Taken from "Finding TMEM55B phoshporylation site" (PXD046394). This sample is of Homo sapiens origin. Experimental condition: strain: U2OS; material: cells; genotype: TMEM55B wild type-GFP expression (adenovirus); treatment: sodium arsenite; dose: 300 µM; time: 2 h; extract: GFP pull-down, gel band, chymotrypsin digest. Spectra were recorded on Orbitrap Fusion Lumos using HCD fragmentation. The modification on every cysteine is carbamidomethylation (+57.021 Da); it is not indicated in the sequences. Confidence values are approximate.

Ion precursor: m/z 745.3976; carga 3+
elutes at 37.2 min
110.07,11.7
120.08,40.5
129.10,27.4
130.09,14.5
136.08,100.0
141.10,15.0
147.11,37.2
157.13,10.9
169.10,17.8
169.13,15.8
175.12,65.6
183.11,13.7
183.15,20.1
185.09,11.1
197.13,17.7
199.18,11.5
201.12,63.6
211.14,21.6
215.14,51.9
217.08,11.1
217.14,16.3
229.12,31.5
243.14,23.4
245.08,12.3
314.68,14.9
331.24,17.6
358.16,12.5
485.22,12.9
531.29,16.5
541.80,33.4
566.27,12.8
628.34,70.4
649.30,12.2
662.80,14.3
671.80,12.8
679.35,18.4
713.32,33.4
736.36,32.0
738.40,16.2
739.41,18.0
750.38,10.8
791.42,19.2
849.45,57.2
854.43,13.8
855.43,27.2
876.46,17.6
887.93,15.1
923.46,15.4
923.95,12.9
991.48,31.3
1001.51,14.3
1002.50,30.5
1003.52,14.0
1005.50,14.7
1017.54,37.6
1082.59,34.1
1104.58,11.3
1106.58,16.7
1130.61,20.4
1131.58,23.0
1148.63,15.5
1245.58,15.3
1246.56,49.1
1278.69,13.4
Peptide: VAEEHLGIPALLDAEDMVALK (confidence 98%)
PTMs: none; Monoisotopic mass: 2233.1664 Da; Share of listed intensity explained: 22%; Cleavages seen: 10 of 20; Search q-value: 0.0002; Source protein: MICAL-like protein 2 (MICALL2, Q8IY33); Measured neutral mass: 2233.171 Da
Assigned peaks:
  110.07 immonium H
  129.10 y1-H2O
  130.09 y1-NH3
  147.11 y1
  331.24 y3
  566.27 b5
  679.35 b6
  736.36 b7
  849.45 b8
  876.46 y8
  991.48 y9
  1017.54 b10
  1130.61 b11